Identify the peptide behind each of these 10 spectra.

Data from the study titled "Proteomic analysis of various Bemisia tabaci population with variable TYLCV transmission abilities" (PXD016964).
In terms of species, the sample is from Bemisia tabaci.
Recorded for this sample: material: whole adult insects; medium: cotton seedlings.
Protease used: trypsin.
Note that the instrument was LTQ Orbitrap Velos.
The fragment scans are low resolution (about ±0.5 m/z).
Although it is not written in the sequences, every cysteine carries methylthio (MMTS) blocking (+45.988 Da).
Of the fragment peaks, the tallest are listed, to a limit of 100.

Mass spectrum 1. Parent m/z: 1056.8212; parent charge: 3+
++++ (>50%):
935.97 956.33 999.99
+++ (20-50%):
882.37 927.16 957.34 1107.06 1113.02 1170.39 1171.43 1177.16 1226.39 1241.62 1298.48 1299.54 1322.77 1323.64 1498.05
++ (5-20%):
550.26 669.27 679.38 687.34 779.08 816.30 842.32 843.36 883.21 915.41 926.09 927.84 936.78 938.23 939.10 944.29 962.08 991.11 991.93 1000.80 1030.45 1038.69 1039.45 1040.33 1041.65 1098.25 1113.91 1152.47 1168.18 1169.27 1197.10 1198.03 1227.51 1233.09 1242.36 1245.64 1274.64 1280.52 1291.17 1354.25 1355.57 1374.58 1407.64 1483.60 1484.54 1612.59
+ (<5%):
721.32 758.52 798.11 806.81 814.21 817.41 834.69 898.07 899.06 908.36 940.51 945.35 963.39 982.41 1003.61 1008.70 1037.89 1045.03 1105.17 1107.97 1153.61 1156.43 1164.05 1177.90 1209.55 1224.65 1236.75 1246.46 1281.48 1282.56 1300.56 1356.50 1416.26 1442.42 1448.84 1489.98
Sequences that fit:
  LTDEEVEQLLQGQEDSQGNVNYEEFVR, confident, 99%
Precursor neutral mass: 3167.442 Da
Marked peaks:
| m/z | ion |
|---|---|
| 550.26 | y4 |
| 806.81 | b14++ |
| 816.30 | b7 |
| 817.41 | b7 isotope |
| 842.32 | y6 |
| 843.36 | y14++ |
| 935.97 | y16++ |
| 938.23 | y7-H2O |
| 939.10 | y7-H2O isotope |
| 944.29 | b8 |
| 945.35 | b8 isotope |
| 956.33 | y7 |
| 957.34 | y7 isotope |
| 999.99 | y17++ |
| 1107.06 | b20++ |
| 1113.02 | y19++ |
| 1152.47 | b10-H2O or y9-NH3 |
| 1169.27 | y9 |
| 1170.39 | b10 |
| 1171.43 | b10 isotope |
| 1177.16 | y20++ |
| 1226.39 | y10 |
| 1227.51 | y10 isotope |
| 1241.62 | y21++ |
| 1245.64 | b22++ |
| 1280.52 | b11-H2O |
| 1291.17 | y22++ |
| 1298.48 | b11 |
| 1299.54 | b11 isotope |
| 1374.58 | b24++ |
| 1483.60 | b13 |
| 1484.54 | b13 isotope |
| 1498.05 | b26++ |
| 1612.59 | b14 |

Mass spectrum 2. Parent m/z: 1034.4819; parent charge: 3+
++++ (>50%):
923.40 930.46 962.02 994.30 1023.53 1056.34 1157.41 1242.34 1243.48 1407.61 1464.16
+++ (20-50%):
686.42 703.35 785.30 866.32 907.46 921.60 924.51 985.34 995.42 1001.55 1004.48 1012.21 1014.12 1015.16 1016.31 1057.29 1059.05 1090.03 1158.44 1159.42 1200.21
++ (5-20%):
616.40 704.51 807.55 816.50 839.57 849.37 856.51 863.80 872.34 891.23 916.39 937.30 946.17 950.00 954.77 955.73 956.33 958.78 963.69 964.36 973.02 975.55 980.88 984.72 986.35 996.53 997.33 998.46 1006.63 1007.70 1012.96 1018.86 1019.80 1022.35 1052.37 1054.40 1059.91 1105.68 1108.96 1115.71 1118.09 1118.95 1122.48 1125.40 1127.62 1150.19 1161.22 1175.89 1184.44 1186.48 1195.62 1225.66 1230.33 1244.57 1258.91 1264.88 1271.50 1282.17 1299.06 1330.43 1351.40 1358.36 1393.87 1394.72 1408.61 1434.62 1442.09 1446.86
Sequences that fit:
  AEPPQCLSLAWSTDGQTLYAGYSDNVIR, fairly confident, 90%
Precursor neutral mass: 3100.424 Da
Marked peaks:
| m/z | ion |
|---|---|
| 703.35 | y6 |
| 704.51 | y6 isotope |
| 785.30 | b7 |
| 866.32 | y7 |
| 872.34 | b8 |
| 916.39 | b17++ |
| 923.40 | y8 |
| 924.51 | y8 isotope |
| 930.46 | y17++ |
| 973.02 | b18++ |
| 985.34 | b9 |
| 986.35 | b9 isotope |
| 994.30 | y9 |
| 995.42 | y9 isotope |
| 1023.53 | y18++ |
| 1054.40 | b19++ |
| 1056.34 | b10 |
| 1057.29 | b10 isotope |
| 1059.05 | y19++ |
| 1090.03 | b20++ |
| 1115.71 | y20++ |
| 1157.41 | y10 |
| 1158.44 | y10 isotope |
| 1242.34 | b11 |
| 1407.61 | b26++ |
| 1464.16 | b27++ |

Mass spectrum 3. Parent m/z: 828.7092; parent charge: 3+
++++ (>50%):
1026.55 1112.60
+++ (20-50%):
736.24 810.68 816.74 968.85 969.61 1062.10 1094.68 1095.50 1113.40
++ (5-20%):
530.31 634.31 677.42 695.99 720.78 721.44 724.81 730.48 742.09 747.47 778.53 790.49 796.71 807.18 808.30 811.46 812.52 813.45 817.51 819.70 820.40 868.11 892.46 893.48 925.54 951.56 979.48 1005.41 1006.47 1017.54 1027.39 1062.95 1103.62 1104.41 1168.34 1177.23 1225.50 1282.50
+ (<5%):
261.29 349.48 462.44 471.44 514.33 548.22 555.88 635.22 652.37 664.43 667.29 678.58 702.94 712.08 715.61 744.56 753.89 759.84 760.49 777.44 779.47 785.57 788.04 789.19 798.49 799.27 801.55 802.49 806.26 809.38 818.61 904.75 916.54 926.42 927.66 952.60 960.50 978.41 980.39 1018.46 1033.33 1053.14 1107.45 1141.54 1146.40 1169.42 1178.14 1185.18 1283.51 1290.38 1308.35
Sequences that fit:
  METADSDDTKGPEQSNTFEIIR, confident, 99%
Precursor neutral mass: 2483.106 Da
Marked peaks:
| m/z | ion |
|---|---|
| 548.22 | b5 |
| 667.29 | y11++ |
| 677.42 | y5 |
| 678.58 | y5 isotope |
| 695.99 | y12++ |
| 736.24 | y20-H2O+++ |
| 742.09 | y20+++ |
| 759.84 | y13++ |
| 778.53 | y6 |
| 779.47 | y6 isotope |
| 796.71 | b15++ |
| 810.68 | y14++ |
| 868.11 | y15++ |
| 892.46 | y7 |
| 893.48 | y7 isotope |
| 925.54 | y16++ |
| 968.85 | y17++ or b18-H2O++ |
| 979.48 | y8 |
| 980.39 | y8 isotope |
| 1017.54 | y18-H2O++ |
| 1026.55 | y18++ |
| 1062.10 | y19++ |
| 1103.62 | y20-H2O++ |
| 1107.45 | y9 |
| 1112.60 | y20++ |
| 1177.23 | y21++ |

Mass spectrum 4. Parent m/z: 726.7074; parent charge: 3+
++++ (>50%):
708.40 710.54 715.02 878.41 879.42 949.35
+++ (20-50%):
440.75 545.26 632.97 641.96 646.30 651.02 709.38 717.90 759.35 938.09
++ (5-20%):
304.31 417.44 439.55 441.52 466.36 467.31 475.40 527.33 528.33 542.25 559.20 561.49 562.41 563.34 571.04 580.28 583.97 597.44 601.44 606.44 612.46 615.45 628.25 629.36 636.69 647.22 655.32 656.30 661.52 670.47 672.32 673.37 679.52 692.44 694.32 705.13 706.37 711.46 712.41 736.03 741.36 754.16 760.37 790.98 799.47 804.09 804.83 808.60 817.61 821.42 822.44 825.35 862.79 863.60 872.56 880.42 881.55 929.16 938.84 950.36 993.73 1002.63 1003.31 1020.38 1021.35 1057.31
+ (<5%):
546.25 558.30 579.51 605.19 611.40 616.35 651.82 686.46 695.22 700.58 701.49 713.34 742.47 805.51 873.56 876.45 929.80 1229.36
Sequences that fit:
  LKDDVTSPGGSTAAGLYQLER, confident, 99%
Precursor neutral mass: 2177.100 Da
Marked peaks:
| m/z | ion |
|---|---|
| 475.40 | y8++ |
| 545.26 | y4 |
| 546.25 | y4 isotope |
| 606.44 | b13-H2O++ |
| 615.45 | b13++ |
| 641.96 | b14-H2O++ |
| 651.02 | b14++ |
| 655.32 | b6-NH3 |
| 672.32 | b6 |
| 673.37 | b6 isotope |
| 679.52 | b15++ |
| 708.40 | y5 |
| 709.38 | y5 isotope |
| 710.54 | y14++ |
| 736.03 | b16++ |
| 741.36 | b7-H2O |
| 754.16 | y15++ |
| 759.35 | b7 |
| 760.37 | b7 isotope |
| 808.60 | b17-H2O++ |
| 817.61 | b17++ |
| 821.42 | y6 |
| 822.44 | y6 isotope |
| 878.41 | y7 |
| 879.42 | y7 isotope |
| 881.55 | b18++ |
| 929.16 | b19-H2O++ |
| 938.09 | b19++ |
| 949.35 | y8 |
| 950.36 | y8 isotope |
| 1002.63 | b20++ |
| 1020.38 | y9 |
| 1021.35 | y9 isotope |

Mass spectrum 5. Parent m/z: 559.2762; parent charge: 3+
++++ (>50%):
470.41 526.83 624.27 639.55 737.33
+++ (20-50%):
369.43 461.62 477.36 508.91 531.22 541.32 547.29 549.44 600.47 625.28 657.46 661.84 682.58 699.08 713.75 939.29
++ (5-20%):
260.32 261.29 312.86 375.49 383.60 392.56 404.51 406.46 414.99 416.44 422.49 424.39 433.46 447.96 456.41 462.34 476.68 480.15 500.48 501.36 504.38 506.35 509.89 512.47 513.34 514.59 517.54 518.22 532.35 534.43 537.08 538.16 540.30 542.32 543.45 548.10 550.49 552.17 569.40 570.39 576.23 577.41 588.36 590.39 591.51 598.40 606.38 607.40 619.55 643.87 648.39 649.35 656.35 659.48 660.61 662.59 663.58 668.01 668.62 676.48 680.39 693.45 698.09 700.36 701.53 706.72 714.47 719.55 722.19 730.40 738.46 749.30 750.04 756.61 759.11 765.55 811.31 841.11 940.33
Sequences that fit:
  SYHIFYQIM[Oxidation]SGSVK, confident, 99%
Precursor neutral mass: 1674.807 Da
Marked peaks:
| m/z | ion |
|---|---|
| 369.43 | y7++ |
| 406.46 | b6++ |
| 433.46 | y8++ |
| 470.41 | b7++ |
| 477.36 | y5 |
| 501.36 | b4 |
| 526.83 | b8++ |
| 588.36 | y10++ |
| 600.47 | b9++ |
| 624.27 | y6 |
| 625.28 | y6 isotope |
| 643.87 | b10++ |
| 648.39 | b5 |
| 649.35 | b5 isotope |
| 737.33 | y7 |
| 738.46 | y7 isotope |
| 765.55 | b13++ |
| 811.31 | b6 |
| 939.29 | b7 |
| 940.33 | b7 isotope |

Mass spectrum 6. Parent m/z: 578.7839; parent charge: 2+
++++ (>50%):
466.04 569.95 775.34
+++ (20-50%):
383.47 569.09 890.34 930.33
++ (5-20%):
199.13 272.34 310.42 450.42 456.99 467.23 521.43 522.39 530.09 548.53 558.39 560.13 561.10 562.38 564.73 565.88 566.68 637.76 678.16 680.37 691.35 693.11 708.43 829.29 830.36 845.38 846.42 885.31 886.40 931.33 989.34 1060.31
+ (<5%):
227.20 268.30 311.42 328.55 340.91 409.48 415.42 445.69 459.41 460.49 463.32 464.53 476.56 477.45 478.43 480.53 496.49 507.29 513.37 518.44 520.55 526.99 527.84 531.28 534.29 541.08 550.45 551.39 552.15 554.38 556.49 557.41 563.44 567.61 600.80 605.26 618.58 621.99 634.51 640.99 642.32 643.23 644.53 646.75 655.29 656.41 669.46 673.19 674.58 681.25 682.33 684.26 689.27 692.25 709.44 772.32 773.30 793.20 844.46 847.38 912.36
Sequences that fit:
  LITCVDGHPR, confident, 99%
Precursor neutral mass: 1155.553 Da
Marked peaks:
| m/z | ion |
|---|---|
| 199.13 | a2 |
| 227.20 | b2 |
| 272.34 | y2 |
| 466.04 | y4 or y8++ |
| 522.39 | y9++ |
| 569.95 | p-H2O++ |
| 673.19 | b6-H2O |
| 680.37 | y6 |
| 681.25 | y6 isotope |
| 691.35 | b6 |
| 692.25 | b6 isotope |
| 829.29 | y7 |
| 830.36 | y7 isotope |
| 885.31 | b8 |
| 886.40 | b8 isotope |
| 912.36 | y8-H2O |
| 930.33 | y8 |
| 931.33 | y8 isotope |

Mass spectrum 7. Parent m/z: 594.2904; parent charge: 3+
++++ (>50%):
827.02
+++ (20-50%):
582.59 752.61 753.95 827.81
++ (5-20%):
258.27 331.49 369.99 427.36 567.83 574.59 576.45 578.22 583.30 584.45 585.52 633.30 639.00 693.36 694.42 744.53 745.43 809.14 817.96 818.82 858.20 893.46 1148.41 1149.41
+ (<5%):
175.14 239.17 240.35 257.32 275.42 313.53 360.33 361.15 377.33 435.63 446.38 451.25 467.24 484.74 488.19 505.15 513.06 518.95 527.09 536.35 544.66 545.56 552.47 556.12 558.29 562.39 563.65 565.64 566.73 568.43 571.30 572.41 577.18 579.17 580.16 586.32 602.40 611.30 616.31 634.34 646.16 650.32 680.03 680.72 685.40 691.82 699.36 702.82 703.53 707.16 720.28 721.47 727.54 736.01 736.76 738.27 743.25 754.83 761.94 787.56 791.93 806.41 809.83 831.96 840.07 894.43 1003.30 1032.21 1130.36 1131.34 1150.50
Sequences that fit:
  KCVQKPGTSLDSSEQK, confident, 99%
Precursor neutral mass: 1779.849 Da
Marked peaks:
| m/z | ion |
|---|---|
| 377.33 | b3 |
| 505.15 | b4 |
| 578.22 | y5 |
| 579.17 | y5 isotope |
| 602.40 | b11++ |
| 633.30 | b5 |
| 634.34 | b5 isotope |
| 639.00 | y12++ |
| 693.36 | y6 |
| 752.61 | y14++ |
| 753.95 | b14++ |
| 806.41 | y7 |
| 817.96 | b15++ or y15-H2O++ |
| 827.02 | y15++ |
| 893.46 | y8 |
| 894.43 | y8 isotope |
| 1148.41 | y11 |
| 1149.41 | y11 isotope |

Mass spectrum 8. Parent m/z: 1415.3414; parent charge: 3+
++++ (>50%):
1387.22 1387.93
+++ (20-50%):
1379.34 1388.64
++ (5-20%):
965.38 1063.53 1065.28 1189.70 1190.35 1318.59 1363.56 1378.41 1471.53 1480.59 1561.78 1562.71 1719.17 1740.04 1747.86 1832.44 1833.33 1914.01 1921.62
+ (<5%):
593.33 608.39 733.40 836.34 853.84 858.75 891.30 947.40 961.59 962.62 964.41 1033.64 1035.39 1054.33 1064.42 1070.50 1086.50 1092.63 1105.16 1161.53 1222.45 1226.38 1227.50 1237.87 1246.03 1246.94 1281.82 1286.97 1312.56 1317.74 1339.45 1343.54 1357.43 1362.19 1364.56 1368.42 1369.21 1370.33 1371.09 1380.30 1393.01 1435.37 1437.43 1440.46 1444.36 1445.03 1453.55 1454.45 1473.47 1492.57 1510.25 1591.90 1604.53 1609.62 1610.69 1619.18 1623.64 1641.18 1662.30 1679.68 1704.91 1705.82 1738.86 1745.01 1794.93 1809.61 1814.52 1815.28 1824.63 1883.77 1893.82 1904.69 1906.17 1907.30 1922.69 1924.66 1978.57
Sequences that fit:
  AAFQYGLGNSLYADPNAIGHFDSETLQHYVQNNFTANR, fairly confident, 90%
Precursor neutral mass: 4243.002 Da
Marked peaks:
| m/z | ion |
|---|---|
| 836.34 | y7 |
| 964.41 | y8 |
| 1063.53 | y9 |
| 1064.42 | y9 isotope |
| 1189.70 | y20++ |
| 1226.38 | y10 |
| 1246.03 | y21++ |
| 1363.56 | y11 |
| 1364.56 | y11 isotope |
| 1378.41 | y24-H2O++ or y24-NH3++ |
| 1387.22 | y24++ |
| 1453.55 | b14-H2O |
| 1454.45 | b14-H2O isotope |
| 1471.53 | b14 |
| 1480.59 | y26++ |
| 1561.78 | y27++ |
| 1832.44 | y33++ |
| 1914.01 | y34++ |

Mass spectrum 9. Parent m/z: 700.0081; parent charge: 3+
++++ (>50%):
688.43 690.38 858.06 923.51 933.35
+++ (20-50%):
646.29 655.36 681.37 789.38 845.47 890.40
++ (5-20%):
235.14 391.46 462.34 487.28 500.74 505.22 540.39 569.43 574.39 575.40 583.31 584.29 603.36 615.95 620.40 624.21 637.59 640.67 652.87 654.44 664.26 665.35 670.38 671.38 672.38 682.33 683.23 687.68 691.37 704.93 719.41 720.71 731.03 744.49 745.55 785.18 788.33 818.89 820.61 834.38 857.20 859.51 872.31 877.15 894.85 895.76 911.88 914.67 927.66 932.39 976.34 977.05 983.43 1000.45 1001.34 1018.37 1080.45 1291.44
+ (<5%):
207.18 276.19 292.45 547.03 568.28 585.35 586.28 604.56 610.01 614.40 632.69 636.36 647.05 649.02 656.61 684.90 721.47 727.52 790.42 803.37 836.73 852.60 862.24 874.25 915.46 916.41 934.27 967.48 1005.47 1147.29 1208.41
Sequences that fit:
  AYGVNDVDVFQTVDLWEK, confident, 99%
Precursor neutral mass: 2097.002 Da
Marked peaks:
| m/z | ion |
|---|---|
| 207.18 | a2 |
| 235.14 | b2 |
| 276.19 | y2 |
| 462.34 | y3 |
| 505.22 | b5 |
| 574.39 | y9-H2O++ |
| 583.31 | y9++ |
| 620.40 | b6 |
| 646.29 | b12-H2O++ |
| 655.36 | b12++ |
| 681.37 | y11-H2O++ |
| 690.38 | y5 |
| 704.93 | b13++ |
| 719.41 | b7 |
| 731.03 | y12-H2O++ |
| 789.38 | y6 |
| 790.42 | y6 isotope |
| 818.89 | b15++ |
| 834.38 | b8 |
| 845.47 | y14-H2O++ |
| 890.40 | y7 |
| 911.88 | b16++ |
| 923.51 | y16-H2O++ |
| 932.39 | y16++ |
| 933.35 | b9 |
| 934.27 | b9 isotope |
| 976.34 | b17++ |
| 1018.37 | y8 |
| 1080.45 | b10 |

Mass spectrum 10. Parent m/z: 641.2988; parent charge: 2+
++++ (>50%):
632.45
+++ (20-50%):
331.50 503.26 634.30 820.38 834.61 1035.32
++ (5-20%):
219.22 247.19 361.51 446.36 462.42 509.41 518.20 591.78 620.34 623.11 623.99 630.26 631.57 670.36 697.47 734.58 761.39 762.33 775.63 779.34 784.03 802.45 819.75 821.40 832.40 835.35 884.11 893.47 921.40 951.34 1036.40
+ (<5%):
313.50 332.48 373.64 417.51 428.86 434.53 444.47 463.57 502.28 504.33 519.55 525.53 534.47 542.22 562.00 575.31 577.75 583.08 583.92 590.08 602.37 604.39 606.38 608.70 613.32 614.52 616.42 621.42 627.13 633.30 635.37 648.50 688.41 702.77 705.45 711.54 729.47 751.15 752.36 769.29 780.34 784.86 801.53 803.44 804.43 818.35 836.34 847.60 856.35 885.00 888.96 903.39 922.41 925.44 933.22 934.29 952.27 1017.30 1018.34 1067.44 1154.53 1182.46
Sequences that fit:
  VFNTWMGDPSK, confident, 99%
Precursor neutral mass: 1280.583 Da
Marked peaks:
| m/z | ion |
|---|---|
| 219.22 | a2 |
| 247.19 | b2 |
| 446.36 | y4 |
| 462.42 | b4 |
| 463.57 | b4 isotope |
| 503.26 | y5 |
| 504.33 | y5 isotope |
| 509.41 | y9-H2O++ |
| 620.34 | a5 |
| 630.26 | b5-H2O |
| 632.45 | p-H2O++ |
| 634.30 | y6 |
| 635.37 | y6 isotope |
| 761.39 | b6-H2O |
| 762.33 | b6-NH3 |
| 779.34 | b6 |
| 780.34 | b6 isotope |
| 802.45 | y7-H2O |
| 818.35 | b7-H2O |
| 820.38 | y7 |
| 821.40 | y7 isotope |
| 903.39 | y8-H2O |
| 921.40 | y8 |
| 922.41 | y8 isotope |
| 951.34 | b8 |
| 952.27 | b8 isotope |
| 1035.32 | y9 |
| 1036.40 | y9 isotope |
| 1182.46 | y10 |